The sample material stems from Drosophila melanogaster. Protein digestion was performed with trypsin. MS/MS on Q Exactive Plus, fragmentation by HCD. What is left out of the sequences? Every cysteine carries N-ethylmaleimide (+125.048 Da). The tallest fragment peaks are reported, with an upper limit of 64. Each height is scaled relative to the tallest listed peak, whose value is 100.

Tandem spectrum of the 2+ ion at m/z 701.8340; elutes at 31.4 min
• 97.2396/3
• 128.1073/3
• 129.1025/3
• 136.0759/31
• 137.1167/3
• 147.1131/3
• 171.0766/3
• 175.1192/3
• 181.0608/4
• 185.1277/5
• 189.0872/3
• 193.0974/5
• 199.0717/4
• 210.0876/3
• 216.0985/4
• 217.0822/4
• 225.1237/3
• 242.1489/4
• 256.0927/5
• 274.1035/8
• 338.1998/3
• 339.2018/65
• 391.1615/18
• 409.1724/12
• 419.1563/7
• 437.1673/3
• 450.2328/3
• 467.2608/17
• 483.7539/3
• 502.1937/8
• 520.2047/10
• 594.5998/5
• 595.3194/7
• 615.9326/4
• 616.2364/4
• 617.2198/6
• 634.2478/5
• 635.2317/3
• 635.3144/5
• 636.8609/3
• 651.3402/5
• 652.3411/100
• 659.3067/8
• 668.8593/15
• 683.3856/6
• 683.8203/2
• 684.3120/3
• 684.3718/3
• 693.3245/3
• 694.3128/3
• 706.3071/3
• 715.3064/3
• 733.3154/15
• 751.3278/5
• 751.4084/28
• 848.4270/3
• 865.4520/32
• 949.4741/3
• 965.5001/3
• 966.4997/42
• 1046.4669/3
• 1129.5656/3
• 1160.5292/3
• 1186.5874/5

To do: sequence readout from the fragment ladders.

The precursor sits at m/z 701.8340 with charge 2+, so the neutral mass is 1401.653 Da.

Series: y; read from: C-terminus; start: water plus a proton (19.018):
y1 185.1277: +166.1099 = R(+10.01)
y2 242.1489: +57.0212 = G
y3 339.2018: +97.0529 = P
y4 467.2608: +128.0590 = Q
y5 595.3194: +128.0586 = Q
y6 652.3411: +57.0217 = G
y7 751.4084: +99.0673 = V
y8 865.4520: +114.0436 = N
y9 966.4997: +101.0477 = T
y10 1129.5656: +163.0659 = Y
y11 1186.5874: +57.0218 = G
Remainder from the last y ion to MH+: 216.07 = a gap consistent with D + T, or E + S

b series, reading in from the N-terminus, initial value a proton (1.007):
b2 217.0822: +216.0749 = a gap consistent with D + T, or E + S
b3 274.1035: +57.0213 = G
b4 437.1673: +163.0638 = Y
b ion 751.3278: +314.1605 = a gap consistent with K + W

Together the steps give [216.0749]GYTNVGQQPGR(+10), with each open stretch written as its mass.

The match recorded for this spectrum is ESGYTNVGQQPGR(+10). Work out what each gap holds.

Gap 216.0749 -> ES (216.075)
Calculated mass 1401.651 Da; observed 1401.653 Da.

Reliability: 0.99
Fragment matches:
185.13 → y1
242.15 → y2
339.20 → y3
467.26 → y4
595.32 → y5
652.34 → y6
751.41 → y7
865.45 → y8
966.50 → y9
483.75 → y9^2+
1129.57 → y10
1186.59 → y11
217.08 → b2
274.10 → b3
437.17 → b4
751.33 → b7
225.12 → y2-NH3
450.23 → y4-NH3
635.31 → y6-NH3
848.43 → y8-NH3
949.47 → y9-NH3
199.07 → b2-H2O
256.09 → b3-H2O
419.16 → b4-H2O
520.20 → b5-H2O
634.25 → b6-H2O
635.23 → b6-NH3
733.32 → b7-H2O
189.09 → a2
409.17 → a4
693.32 → prec-NH3^2+
216.10 → int TN
136.08 → immonium Y